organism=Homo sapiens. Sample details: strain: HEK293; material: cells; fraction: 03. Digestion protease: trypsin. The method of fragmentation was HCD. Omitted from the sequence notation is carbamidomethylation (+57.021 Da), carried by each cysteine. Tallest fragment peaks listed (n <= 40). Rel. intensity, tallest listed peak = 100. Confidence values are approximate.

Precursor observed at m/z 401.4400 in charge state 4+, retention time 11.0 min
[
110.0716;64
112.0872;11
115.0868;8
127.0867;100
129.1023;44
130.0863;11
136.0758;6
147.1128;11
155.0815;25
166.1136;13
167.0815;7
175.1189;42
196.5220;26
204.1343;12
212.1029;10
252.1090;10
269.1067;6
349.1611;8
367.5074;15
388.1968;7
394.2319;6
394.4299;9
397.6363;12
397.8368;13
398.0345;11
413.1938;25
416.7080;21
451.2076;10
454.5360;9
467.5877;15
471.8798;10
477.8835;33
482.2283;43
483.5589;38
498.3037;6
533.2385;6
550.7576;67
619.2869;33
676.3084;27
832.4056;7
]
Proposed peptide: GPPNHHMGPMSERR (0.99)
Molecular formula: C65H103N25O19S2; Theoretical neutral mass: 1601.7303 Da; Precursor mass error: +0.3 ppm; Protein match: pre-mRNA 3' end processing protein WDR33 (WDR33, Q9C0J8); Precursor neutral mass: 1601.731 Da; Residues whose order the peaks leave open: G1-P2, P9-E12
Assigned peaks: 110.0716: immonium H, 112.0872: immonium R-17, 127.0867: a(2), 155.0815: b(2), 166.1136: y(2)^2+, 175.1189: y(1), 212.1029: int PN, 252.1090: int NH, 269.1067: int HM, 349.1611: int PNH, 367.5074: y(9)^3+, 388.1968: y(6)^2+, 413.1938: y(10)^3+, 416.7080: y(7)^2+, 451.2076: y(11)^3+, 482.2283: y(8)^2+, 483.5589: y(12)^3+, 550.7576: y(9)^2+, 619.2869: y(10)^2+, 676.3084: y(11)^2+, 832.4056: y(7)